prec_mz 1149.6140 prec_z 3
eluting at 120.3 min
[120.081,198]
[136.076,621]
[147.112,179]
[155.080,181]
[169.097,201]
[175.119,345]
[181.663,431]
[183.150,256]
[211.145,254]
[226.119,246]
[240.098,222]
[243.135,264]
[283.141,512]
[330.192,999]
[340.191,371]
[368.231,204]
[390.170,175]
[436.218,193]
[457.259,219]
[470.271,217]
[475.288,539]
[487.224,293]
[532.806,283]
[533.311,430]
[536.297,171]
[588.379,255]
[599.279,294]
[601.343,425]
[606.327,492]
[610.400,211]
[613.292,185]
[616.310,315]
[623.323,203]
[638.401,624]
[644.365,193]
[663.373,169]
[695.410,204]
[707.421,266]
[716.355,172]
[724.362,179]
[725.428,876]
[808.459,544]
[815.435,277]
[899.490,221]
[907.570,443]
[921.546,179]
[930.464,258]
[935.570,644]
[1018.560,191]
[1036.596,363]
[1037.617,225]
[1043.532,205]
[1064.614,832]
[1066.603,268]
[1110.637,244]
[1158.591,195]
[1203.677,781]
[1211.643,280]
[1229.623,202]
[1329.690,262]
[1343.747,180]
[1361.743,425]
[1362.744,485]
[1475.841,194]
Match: RPALTVSPIEM(ox)LEADGYLLGTPANLGYISGALK (highly likely, 90%)
Modified residues: oxidation on M11 | Calculated mass: 3445.8167 Da | Mass error: +1.0 ppm | Intensity explained: 57% | Measured neutral mass: 3445.820 Da | Residues the ladder does not order: R1-V6, P8-I9, L12-Y17, G20-T21, P22-N24, G26-Y27, S29-L32
Peak annotations: 136.076 -> imm. Y; 147.112 -> y1; 169.097 -> int. PA; 183.150 -> int. PI-CO; 211.145 -> int. PI; 243.135 -> int. IE; 283.141 -> int. PAN; 390.170 -> int. IEM(ox); 475.288 -> y5; 487.224 -> int. PIEM(ox); 532.806 -> b10 2+; 588.379 -> y6; 606.327 -> b11 2+; 610.400 -> a6; 616.310 -> int. PANLGY; 638.401 -> b6; 707.421 -> b7-H2O; 725.428 -> b7; 808.459 -> y8; 907.570 -> a9; 921.546 -> y9; 930.464 -> b17 2+; 935.570 -> b9; 1018.560 -> y10-NH3; 1064.614 -> b10; 1203.677 -> y12; 1211.643 -> b11; 1343.747 -> y14-H2O; 1361.743 -> y14; 1362.744 -> y14 iso1

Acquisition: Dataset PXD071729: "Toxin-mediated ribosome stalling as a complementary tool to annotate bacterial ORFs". The biological source of the sample is Mycobacterium tuberculosis H37Rv. Peptides were produced with trypsin as the protease. MS instrument: Orbitrap Eclipse.